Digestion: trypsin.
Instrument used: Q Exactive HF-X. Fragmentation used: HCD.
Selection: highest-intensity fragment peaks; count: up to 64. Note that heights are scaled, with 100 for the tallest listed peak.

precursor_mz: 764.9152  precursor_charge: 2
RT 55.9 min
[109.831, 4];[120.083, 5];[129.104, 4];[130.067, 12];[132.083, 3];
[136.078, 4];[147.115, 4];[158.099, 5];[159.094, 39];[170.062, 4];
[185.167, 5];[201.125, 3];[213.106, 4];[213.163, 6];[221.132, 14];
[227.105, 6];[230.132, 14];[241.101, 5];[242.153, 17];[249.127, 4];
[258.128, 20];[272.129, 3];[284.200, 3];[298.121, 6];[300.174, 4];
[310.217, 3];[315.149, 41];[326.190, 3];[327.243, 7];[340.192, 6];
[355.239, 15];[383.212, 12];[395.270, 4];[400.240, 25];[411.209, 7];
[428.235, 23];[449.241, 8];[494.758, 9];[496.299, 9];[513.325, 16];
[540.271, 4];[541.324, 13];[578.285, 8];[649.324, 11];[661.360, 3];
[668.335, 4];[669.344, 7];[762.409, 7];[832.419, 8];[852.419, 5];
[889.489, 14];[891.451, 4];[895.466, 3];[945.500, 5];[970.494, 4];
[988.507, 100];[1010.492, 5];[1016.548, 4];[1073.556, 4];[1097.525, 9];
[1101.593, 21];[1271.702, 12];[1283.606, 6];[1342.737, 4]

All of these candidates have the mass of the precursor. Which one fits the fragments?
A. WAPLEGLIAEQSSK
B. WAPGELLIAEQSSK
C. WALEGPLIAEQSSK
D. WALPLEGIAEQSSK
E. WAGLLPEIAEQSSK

The answer is WAGLLPEIAEQSSK, option E. Matched b and y ions by option: 8 for A, 8 for B, 8 for C, 8 for D and 15 for E.

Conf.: secure, 99%
Fragment assignments: 988.507 (y9) | 315.149 (b3) | 159.094 (immonium W) | 400.240 (a4) | 428.235 (b4) | 1101.593 (y10) | 258.128 (b2) | 242.153 (internal AGL) | 513.325 (a5) | 355.239 (internal AGLL) | 230.132 (a2) | 541.324 (b5) | 1271.702 (y12) | 649.324 (y6) | 494.758 (y9^2) | 449.241 (y4) | 578.285 (y5) | 762.409 (y7) | 340.192 (internal LPE) | 227.105 (internal PE) | 129.104 (y1-H2O) | 668.335 (internal PEIAEQ) | 1342.737 (y13) | 147.115 (y1) | 970.494 (y9-H2O) | 540.271 (internal PEIAE) | 891.451 (y8) | 284.200 (internal GLL)